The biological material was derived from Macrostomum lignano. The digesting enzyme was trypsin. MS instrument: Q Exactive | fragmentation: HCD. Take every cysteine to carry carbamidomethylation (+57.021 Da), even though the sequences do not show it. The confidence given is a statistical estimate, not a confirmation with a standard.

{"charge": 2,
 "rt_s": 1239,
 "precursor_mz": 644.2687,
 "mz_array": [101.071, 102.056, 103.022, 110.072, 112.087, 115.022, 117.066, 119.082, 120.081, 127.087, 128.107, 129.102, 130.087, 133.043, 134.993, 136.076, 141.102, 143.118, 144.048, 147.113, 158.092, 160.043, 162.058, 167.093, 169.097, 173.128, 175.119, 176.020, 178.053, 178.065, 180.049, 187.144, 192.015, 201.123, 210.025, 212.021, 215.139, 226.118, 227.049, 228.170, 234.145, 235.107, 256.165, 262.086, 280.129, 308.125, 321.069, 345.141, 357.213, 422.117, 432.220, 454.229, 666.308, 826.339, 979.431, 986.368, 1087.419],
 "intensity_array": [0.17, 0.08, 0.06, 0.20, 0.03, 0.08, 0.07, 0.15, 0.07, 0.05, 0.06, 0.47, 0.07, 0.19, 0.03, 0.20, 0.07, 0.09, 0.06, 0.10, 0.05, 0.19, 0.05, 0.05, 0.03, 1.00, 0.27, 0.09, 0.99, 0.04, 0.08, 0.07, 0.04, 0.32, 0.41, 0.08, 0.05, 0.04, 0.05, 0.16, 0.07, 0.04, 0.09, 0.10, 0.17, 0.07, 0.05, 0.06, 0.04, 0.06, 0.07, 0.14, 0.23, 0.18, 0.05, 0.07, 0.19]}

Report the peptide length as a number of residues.
It has 11 residues.

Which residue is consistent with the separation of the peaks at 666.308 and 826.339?
The gap amounts to 160.031; the matching residue is cysteine (C) with carbamidomethylation at residue mass 160.031.

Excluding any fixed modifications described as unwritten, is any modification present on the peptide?
Nope.

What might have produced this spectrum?
#1 TVTCCPDGYSK - 99%

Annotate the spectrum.
y1 = 147.113 | y2 = 234.145 | y4 = 454.229 | y6 = 666.308 | y7 = 826.339 | y8 = 986.368 | y9 = 1087.419 | b2 = 201.123 | y1-H2O = 129.102 | y1-NH3 = 130.087 | a2 = 173.128 | int GYS = 308.125 | int TCC = 422.117 | imm(C(cam)) = 133.043 | imm(Y) = 136.076